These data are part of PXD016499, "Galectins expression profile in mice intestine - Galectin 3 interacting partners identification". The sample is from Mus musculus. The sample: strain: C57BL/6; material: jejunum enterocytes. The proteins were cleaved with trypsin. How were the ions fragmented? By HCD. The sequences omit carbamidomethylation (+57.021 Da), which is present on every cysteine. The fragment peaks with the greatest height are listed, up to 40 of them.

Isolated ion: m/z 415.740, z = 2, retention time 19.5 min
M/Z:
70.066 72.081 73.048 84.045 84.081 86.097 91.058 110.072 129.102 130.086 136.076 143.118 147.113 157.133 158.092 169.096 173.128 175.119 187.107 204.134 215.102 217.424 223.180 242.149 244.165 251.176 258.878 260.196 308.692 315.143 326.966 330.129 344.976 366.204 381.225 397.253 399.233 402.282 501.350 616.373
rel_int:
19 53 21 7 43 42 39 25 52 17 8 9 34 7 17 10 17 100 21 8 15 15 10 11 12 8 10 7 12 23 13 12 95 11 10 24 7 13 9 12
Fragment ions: {"y1+": 175.119, "imm V": 72.081, "imm K-NH3": 84.081, "a2+": 187.107, "y1-NH3+": 158.092, "b2+": 215.102, "y3+": 402.282, "y5++": 308.692, "y5+": 616.373, "b3+": 330.129, "y6++": 366.204, "y4+": 501.350, "y4++": 251.176}
Suggested sequence: VDDVVKR
Match confidence: 99%
PTMs: none
Calculated mass: 829.4658 Da
Explained intensity: 37%
Protein: Small ribosomal subunit protein uS15m (Mrps15, Q9DC71)
Precursor neutral mass: 829.465 Da
Stretches of unproven order: V5-K6